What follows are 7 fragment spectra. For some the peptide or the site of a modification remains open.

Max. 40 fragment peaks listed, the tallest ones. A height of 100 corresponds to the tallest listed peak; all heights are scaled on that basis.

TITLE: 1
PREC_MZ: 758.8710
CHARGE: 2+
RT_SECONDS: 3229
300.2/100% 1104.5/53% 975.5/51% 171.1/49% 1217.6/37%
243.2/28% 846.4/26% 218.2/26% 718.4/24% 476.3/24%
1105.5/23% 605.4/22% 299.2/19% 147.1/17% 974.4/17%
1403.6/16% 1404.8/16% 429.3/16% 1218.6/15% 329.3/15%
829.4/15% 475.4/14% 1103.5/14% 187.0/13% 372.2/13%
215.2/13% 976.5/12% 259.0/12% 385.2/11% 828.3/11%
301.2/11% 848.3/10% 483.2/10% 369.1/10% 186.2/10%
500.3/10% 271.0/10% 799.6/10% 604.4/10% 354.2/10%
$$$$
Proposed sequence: IGQ(+0.98)LEEQLEQ(+0.98)EAK
How sure: 95%
Labelled peaks: 147.1 y1; 171.1 b2; 218.2 y2; 300.2 b3; 329.3 y3-H2O; 385.2 a4; 476.3 y4; 605.4 y5; 718.4 y6; 829.4 y7-NH3; 846.4 y7; 975.5 y8; 976.5 y8 isotope; 1104.5 y9; 1105.5 y9 isotope; 1217.6 y10; 1218.6 y10 isotope; 1403.6 y12; 1404.8 y12 isotope

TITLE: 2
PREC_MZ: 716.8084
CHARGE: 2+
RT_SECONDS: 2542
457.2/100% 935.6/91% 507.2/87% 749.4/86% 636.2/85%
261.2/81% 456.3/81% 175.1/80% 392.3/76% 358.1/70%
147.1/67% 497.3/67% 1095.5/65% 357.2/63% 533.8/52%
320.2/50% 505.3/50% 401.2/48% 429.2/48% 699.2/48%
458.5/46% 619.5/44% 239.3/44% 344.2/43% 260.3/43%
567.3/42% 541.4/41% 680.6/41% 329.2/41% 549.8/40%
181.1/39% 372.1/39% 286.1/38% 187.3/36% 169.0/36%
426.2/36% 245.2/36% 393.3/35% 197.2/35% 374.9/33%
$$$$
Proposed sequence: SSYC(+57.02)SVIEN(+0.98)MNK
How sure: 55%
Alternative assignments: SSYC(+57.02)SVIENMN(+0.98)K (40%)
Labelled peaks, taking the likeliest candidate: 147.1 y1 or a2; 175.1 b2; 261.2 y2; 320.2 b3-H2O; 392.3 y3; 507.2 y4; 636.2 y5; 749.4 y6; 935.6 y8; 1095.5 y9

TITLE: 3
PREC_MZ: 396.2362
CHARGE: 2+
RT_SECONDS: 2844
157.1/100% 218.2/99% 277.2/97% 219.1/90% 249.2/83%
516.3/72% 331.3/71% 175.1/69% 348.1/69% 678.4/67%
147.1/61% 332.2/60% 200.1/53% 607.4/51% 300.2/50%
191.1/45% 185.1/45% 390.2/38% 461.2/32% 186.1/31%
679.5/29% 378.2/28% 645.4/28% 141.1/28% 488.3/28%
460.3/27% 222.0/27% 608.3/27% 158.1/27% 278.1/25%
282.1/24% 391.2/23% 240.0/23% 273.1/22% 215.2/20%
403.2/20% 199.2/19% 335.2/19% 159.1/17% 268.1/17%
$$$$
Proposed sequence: IAFQ(+0.98)LAK
How sure: 99%
Labelled peaks: 147.1 y1; 157.1 a2; 185.1 b2; 218.2 y2; 331.3 y3; 460.3 y4; 461.2 b4; 607.4 y5; 608.3 y5 isotope; 645.4 b6; 678.4 y6; 679.5 y6 isotope

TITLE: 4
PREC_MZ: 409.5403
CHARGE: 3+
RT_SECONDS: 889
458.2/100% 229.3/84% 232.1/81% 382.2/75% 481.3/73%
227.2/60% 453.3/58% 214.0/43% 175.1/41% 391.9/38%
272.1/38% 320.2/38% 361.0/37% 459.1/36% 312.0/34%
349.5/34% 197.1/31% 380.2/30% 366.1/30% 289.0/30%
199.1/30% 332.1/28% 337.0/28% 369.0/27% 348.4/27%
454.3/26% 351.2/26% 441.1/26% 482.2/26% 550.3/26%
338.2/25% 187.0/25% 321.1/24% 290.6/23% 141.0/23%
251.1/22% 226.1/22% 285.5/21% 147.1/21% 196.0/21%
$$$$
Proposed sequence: GRPAVC(+57.02)QPQ(+0.98)GR
How sure: 98%
Labelled peaks: 175.1 y1; 214.0 b2 or y2-H2O; 232.1 y2; 361.0 y3; 382.2 b4; 441.1 y4-NH3; 458.2 y4; 459.1 y4 isotope; 481.3 b5; 482.2 b5 isotope

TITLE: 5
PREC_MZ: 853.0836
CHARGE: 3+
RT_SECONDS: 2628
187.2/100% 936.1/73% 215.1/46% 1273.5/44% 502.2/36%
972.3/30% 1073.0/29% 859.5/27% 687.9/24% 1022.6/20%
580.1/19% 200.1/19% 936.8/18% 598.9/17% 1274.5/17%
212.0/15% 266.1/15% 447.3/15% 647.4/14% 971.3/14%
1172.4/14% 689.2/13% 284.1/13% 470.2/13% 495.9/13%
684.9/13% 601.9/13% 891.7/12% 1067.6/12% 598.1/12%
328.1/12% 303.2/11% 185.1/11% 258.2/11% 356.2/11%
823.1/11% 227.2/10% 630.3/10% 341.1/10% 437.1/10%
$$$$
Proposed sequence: TIAQTTAPVSWKPQDSSEQPQ(+0.98)EK
How sure: 80%
Labelled peaks: 187.2 a2; 215.1 b2; 502.2 y4; 630.3 y5; 936.1 y16^2+; 971.3 y17^2+; 1073.0 y19^2+; 1172.4 y21^2+; 1273.5 y11; 1274.5 y11 isotope

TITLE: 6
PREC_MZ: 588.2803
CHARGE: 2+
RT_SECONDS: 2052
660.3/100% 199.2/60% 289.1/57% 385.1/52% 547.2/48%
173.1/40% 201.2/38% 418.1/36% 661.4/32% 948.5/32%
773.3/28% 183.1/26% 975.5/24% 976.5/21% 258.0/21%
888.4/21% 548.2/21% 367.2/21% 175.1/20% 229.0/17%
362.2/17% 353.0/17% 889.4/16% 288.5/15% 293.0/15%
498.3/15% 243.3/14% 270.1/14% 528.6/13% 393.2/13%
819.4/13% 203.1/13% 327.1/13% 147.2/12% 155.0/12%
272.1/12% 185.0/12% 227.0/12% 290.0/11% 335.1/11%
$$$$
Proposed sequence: EASDLLEQ(+0.98)NR
How sure: 90%
Alternative assignments: EASDLLEQN(+0.98)R (10%)
Labelled peaks, taking the likeliest candidate: 173.1 a2; 175.1 y1; 183.1 b2-H2O; 201.2 b2; 270.1 b3-H2O; 272.1 y2-NH3; 289.1 y2; 385.1 b4-H2O; 418.1 y3; 498.3 b5-H2O; 547.2 y4; 548.2 y4 isotope; 660.3 y5; 661.4 y5 isotope; 773.3 y6; 888.4 y7; 975.5 y8

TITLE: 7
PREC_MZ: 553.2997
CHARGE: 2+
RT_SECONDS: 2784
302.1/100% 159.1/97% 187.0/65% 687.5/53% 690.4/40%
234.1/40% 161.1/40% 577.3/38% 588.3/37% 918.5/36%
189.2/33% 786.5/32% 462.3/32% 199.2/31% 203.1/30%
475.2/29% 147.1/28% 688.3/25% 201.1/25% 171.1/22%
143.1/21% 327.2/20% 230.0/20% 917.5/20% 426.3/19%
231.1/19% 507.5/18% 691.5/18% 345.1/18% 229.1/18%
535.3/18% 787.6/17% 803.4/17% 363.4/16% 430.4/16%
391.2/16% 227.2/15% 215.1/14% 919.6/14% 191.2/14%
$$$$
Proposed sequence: TSMVVLNVN(+0.98)K
How sure: 65%
Alternative assignments: TSMVVLN(+0.98)VNK (30%)
Labelled peaks, taking the likeliest candidate: 147.1 y1; 161.1 a2; 171.1 b2-H2O; 189.2 b2; 302.1 b3-H2O; 391.2 a4; 475.2 y4; 588.3 y5; 687.5 y6; 688.3 y6 isotope; 786.5 y7; 787.6 y7 isotope; 917.5 y8

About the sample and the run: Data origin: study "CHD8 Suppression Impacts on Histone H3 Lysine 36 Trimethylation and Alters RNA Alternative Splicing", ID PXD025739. The sample under study is from Homo sapiens. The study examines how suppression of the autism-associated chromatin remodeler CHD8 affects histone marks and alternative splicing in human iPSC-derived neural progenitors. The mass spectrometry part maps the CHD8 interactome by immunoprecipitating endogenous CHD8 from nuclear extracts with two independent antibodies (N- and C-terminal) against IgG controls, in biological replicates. Nuclear fraction immunoprecipitation of CHD8 with Protein A-Sepharose; short SDS-PAGE, whole-lane in-gel trypsin digestion, C18 stage-tip desalting; Easy-nLC 1200, 25 cm C18 column, 85 min gradient; Orbitrap Fusion DDA with HCD, ion-trap MS/MS. The sample: strain: iPSC-derived neural progenitor line GM8330-8; material: nuclear fraction; treatment: CHD8 immunoprecipitation (antibody NB100-60418, C-terminal); extract: co-immunoprecipitate, in-gel trypsin digest. Cleavage enzyme: trypsin. Note that the data were acquired on Orbitrap Fusion with HCD fragmentation. Fragments were measured at unit resolution, so match them within 0.5 m/z.